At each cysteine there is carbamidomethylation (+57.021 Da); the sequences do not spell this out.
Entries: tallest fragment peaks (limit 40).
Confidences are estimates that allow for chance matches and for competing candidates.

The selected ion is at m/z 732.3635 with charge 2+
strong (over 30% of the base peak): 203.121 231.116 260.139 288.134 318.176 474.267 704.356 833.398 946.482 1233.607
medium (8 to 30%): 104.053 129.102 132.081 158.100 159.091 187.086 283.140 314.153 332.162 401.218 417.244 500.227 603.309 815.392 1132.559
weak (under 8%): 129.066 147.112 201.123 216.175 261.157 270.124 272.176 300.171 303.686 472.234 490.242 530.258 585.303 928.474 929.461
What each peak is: 104.05: imm(M); 129.10: y1-H2O+; 147.11: y1+; 159.09: imm(W); 201.12: VT internal; 203.12: a2+; 231.12: b2+; 260.14: TW-CO internal; 261.16: y2+; 270.12: TW-H2O internal; 272.18: WL-CO internal; 288.13: TW internal; 300.17: WL internal; 314.15: b3-H2O+; 318.18: y3+; 332.16: b3+; 401.22: TWL internal; 417.24: y4+; 474.27: y5+; 500.23: b4-H2O+; 530.26: TWLE internal; 585.30: y6-H2O+; 603.31: y6+; 704.36: y7+; 815.39: y8-H2O+; 833.40: y8+; 928.47: y9-H2O+; 929.46: y9-NH3+; 946.48: y9+; 1132.56: y10+; 1233.61: y11+
Sequence: MVTWLETEGVGNK (0.99)
PTMs: none | Formula: C64H102N16O21S | Theoretical neutral mass: 1462.7126 Da | Error: -0.1 ppm | Cleavages seen: 11 of 12 | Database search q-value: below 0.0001 | Order not fixed by the main ion series: M1-V2

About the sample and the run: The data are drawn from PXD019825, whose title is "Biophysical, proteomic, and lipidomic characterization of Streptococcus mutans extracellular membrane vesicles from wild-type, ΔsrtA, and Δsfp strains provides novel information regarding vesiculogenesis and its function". Species: Streptococcus mutans serotype C. Digestion enzyme: trypsin. Data were collected on Q Exactive HF.